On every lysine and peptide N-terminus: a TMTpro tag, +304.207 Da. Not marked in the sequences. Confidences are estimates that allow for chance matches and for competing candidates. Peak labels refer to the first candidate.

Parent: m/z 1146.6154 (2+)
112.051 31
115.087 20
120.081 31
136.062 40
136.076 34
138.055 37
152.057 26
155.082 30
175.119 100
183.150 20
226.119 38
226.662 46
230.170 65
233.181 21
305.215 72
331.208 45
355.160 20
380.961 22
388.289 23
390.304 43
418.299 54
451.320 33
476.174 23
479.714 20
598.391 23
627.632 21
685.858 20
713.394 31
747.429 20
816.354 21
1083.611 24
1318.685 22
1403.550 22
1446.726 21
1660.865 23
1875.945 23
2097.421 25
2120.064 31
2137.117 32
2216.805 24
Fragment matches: 175.119 = y1 +R | 1318.685 = y12 | 1446.726 = y13 +Q | 418.299 = b1 +I | 747.429 = b5 | 390.304 = a1 | 305.215 = tag ion
Proposed peptide: IGGTNVQGMTSEQVAQVLR (good, 90%)
Chemical formula: C90[13C]7H167N27[15N]2O32S; Species: Homo sapiens; Stretches of unproven order: G2-N5, G8-L18

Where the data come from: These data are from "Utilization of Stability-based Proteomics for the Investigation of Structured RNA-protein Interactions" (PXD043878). The sample material stems from Homo sapiens. Conditions of this sample: strain: LNCaP; material: nuclear lysate. enzyme=trypsin. Instrument: Orbitrap Exploris 480; fragmentation: HCD.